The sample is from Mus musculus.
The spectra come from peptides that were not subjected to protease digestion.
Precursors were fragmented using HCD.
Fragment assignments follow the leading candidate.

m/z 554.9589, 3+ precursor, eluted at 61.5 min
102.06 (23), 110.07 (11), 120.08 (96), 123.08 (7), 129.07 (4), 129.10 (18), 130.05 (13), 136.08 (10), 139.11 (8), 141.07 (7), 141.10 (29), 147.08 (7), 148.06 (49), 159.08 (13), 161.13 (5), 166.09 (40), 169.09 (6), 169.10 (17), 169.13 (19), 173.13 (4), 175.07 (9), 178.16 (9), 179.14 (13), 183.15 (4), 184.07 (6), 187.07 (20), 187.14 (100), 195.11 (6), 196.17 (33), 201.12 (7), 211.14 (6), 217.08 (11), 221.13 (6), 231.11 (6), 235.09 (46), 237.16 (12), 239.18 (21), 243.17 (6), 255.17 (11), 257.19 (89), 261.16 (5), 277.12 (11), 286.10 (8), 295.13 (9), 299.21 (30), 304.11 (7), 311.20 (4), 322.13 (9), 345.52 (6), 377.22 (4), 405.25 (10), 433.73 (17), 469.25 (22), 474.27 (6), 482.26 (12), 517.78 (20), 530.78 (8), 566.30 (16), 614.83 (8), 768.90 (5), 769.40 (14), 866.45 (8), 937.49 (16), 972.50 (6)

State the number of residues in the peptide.
16 residues.

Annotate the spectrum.
  148.06 y1
  235.09 y2
  322.13 y3
  169.10 b2
  937.49 b9
  469.25 b9^2
  517.78 b10^2
  566.30 b11^2
  614.83 b12^2
  130.05 y1-H2O
  217.08 y2-H2O
  304.11 y3-H2O
  141.10 a2
  405.25 internal-PPPL
  102.06 Imm-E
  120.08 Imm-F

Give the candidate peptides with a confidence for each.
APPGRPDVFPPPLSSE
Certainty: 0.99
Also possible: none close

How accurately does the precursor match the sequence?
Error in ppm: +8.1 (calculated m/z 554.9544).

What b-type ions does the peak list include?
b2, b9, b10, b11 and b12.

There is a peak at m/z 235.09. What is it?
The ion at m/z 235.09 is y2, corresponding to the last 2 residues (SE), charge 1+.

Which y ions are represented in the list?
y1, y2 and y3.